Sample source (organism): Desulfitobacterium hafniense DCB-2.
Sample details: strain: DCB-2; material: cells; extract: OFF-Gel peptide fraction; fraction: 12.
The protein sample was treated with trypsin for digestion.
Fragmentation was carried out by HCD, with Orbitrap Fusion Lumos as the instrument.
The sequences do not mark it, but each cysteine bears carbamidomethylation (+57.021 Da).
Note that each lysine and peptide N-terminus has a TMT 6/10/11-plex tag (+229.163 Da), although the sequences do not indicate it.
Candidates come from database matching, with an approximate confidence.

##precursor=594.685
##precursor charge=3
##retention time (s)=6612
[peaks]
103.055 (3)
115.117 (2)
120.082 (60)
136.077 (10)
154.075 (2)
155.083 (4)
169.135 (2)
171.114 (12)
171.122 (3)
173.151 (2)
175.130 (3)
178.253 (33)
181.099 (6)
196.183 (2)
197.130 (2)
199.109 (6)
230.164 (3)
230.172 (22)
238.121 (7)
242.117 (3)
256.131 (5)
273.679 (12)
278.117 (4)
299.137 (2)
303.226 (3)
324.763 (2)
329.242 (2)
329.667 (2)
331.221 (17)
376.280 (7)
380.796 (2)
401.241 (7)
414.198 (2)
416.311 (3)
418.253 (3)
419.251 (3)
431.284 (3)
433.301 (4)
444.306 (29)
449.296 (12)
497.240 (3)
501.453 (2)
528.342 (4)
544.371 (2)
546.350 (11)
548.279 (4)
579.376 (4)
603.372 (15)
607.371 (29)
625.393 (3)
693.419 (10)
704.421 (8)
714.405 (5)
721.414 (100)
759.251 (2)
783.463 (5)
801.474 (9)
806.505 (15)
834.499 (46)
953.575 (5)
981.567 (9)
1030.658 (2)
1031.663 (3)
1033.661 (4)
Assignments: y1+ +K (376.280) | y2+ +G (433.301) | y3+ +P[Oxidation] (546.350) | y3++ (273.679) | y4+ +G (603.372) | y5+ +T (704.421) | y6+ +P (801.474) | y6++ (401.241) | b1+ +T (331.221) | b2+ +I (444.306) | b3+ +Y (607.371) | b4+ +N (721.414) | b5+ +L (834.499) | b6+ +F (981.567) | y3-H2O+ (528.342) | y6-H2O+ (783.463) | a1+ (303.226) | a2+ (416.311) | a3+ (579.376) | a4+ (693.419) | a5+ (806.505) | a6+ (953.575) | int. PT-CO (171.114) | int. PT-H2O (181.099) | int. PT (199.109) | int. PTG-H2O (238.121) | int. PTG (256.131) | int. YN (278.117) | F immonium (120.082) | Y immonium (136.077) | intact tag (230.172)
Match: TIYNLFPTGP[Oxidation]GK
Probability correct: 70%
Not ruled out: none found